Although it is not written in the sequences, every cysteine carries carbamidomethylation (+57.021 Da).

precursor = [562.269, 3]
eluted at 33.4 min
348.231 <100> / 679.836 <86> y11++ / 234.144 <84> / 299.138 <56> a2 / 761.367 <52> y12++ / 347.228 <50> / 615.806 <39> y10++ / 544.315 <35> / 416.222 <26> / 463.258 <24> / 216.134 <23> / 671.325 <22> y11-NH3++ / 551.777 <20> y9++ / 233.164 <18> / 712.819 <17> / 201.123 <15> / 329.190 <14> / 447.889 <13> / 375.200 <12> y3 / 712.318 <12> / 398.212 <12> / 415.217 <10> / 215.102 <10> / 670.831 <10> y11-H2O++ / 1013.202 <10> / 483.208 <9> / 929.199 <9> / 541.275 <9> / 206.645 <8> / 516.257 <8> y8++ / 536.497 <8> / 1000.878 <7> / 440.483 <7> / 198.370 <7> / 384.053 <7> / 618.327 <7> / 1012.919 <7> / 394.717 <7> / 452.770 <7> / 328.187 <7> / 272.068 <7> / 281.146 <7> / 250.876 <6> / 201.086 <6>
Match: YYQQAERELEAER (99%)
Intensity explained: 33%
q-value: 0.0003
Protein match: NADH-ubiquinone oxidoreductase-like protein (CTHT_0011100, G0S0S8)
Precursor neutral mass: 1683.785 Da
Residues the ladder does not order: E6-E10, A11-R13

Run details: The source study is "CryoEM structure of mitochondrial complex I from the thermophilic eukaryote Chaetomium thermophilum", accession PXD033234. Source organism: Thermochaetoides thermophila. Recorded for this sample: material: purified mitochondrial complex I. Protease: trypsin. Fragmentation: HCD; instrument: Orbitrap Fusion Lumos.